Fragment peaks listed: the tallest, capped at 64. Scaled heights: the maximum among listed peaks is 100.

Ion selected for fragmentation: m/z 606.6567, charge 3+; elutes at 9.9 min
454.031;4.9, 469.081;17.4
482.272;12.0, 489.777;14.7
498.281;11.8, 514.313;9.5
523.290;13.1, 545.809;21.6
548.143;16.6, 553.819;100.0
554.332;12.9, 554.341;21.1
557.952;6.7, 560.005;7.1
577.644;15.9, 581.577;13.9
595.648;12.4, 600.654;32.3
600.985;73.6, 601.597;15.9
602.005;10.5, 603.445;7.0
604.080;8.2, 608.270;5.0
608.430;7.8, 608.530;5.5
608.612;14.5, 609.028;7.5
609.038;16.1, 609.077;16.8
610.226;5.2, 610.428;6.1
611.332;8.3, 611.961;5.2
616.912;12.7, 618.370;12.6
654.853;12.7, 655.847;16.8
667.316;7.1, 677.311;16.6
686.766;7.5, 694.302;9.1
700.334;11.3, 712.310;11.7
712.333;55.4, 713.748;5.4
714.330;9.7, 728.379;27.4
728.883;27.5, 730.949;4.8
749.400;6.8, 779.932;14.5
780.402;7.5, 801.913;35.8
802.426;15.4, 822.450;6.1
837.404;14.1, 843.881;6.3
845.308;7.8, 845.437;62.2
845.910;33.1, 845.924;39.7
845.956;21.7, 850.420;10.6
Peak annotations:
489.777 → y(9)++
553.819 → y(10)++ +K
611.332 → y(11)++ +D
654.853 → y(12)++ +S
728.379 → y(13)++ +F
801.913 → y(14)++ +F
845.437 → y(15)++ +S
712.333 → b(6)
600.654 → p-H2O+++
600.985 → p-NH3+++
728.883 → y(13)++ isotope
Plausible peptides: {"KSFFSDKRTTTTRVGS": 0.90}
Modifications: none
Backbone bonds with an ion: 7 of 15
From protein: Transmembrane emp24 domain-containing protein 7 (Tmed7, D3YZZ5)
Species: Mus musculus
Neutral mass: 1816.948 Da
Order taken from the database: R8-S16

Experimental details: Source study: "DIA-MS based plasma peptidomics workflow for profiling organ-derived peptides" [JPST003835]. The sample is from Mus musculus. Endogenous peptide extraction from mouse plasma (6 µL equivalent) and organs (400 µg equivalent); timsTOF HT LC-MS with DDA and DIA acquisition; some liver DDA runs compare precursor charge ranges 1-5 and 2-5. No protease was used to prepare these peptides. These spectra were measured on timsTOF HT.